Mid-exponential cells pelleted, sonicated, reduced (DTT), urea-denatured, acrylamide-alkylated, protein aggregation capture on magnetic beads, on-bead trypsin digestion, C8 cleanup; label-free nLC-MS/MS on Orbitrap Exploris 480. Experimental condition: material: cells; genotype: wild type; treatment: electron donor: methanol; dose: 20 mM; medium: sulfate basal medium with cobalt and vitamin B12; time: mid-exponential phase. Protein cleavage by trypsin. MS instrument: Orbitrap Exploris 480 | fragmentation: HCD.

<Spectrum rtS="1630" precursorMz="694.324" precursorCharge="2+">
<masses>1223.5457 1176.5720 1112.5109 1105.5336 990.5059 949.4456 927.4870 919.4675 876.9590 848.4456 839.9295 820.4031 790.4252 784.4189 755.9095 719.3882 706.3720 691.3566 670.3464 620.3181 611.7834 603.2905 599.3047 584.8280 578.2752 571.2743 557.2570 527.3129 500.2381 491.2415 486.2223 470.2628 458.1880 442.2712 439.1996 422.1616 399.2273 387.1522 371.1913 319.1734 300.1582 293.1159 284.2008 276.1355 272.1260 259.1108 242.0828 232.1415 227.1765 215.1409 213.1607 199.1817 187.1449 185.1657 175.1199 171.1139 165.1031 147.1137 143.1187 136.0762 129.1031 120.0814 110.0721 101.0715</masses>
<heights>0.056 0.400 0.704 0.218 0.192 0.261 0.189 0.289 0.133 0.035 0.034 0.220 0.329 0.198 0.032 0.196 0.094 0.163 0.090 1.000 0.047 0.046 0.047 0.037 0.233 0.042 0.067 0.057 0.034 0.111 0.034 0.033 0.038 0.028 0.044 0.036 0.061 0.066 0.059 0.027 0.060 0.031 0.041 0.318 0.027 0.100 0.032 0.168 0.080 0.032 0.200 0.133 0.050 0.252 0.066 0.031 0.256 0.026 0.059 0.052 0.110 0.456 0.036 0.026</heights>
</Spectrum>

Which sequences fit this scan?
* FQYEELSGGMAR (99%)

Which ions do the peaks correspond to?
101.07 (immonium Q) | 120.08 (immonium F) | 136.08 (immonium Y) | 175.12 (y1) | 259.11 (b2-NH3) | 276.14 (b2) | 439.20 (b3) | 491.24 (y5) | 578.28 (y6) | 611.78 (y11-H2O 2+) | 691.36 (y7) | 820.40 (y8) | 949.45 (y9) | 1112.51 (y10) | 1223.55 (y11-NH3)
Probably mixed in: VLADAEAVPGFSGR, 2+, precursor 694.87. Ions: 213.16 (b2) | 232.14 (y2) | 284.20 (b3) | 319.17 (y3) | 399.23 (b4) | 470.26 (b5) | 599.30 (b6) | 620.32 (y6) | 670.35 (b7) | 719.39 (y7) | 790.43 (y8) | 919.47 (y9) | 990.51 (y10) | 1105.53 (y11) | 1176.57 (y12)